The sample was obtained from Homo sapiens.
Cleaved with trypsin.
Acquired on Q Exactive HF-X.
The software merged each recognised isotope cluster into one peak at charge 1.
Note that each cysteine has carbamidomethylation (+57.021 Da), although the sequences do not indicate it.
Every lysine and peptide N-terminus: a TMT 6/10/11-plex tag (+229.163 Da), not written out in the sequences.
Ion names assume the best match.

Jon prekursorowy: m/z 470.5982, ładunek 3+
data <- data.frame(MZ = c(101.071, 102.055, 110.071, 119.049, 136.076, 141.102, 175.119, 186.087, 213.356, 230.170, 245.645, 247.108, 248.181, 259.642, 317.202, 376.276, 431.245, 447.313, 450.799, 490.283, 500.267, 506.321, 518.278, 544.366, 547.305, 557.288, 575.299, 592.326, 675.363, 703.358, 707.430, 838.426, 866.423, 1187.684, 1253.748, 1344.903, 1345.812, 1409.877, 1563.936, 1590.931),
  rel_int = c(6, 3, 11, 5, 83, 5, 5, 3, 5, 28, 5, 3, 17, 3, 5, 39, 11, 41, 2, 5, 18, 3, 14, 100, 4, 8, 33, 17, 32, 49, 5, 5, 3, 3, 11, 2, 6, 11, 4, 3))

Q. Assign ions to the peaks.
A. 376.276: y1; 447.313: y2; 544.366: y3; 707.430: y4; 317.202: b1; 431.245: b2; 518.278: b3; 575.299: b4; 703.358: b5; 866.423: b6; 500.267: b3-H2O; 557.288: b4-H2O; 547.305: a4; 675.363: a5; 838.426: a6; 186.087: GQ internal; 101.071: immonium Q; 136.076: immonium Y; 230.170: tag ion

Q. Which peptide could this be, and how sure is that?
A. SNSGQYPAK (confidence 99%)

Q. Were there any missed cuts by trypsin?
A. None present.

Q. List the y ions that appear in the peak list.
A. y1, y2, y3 and y4.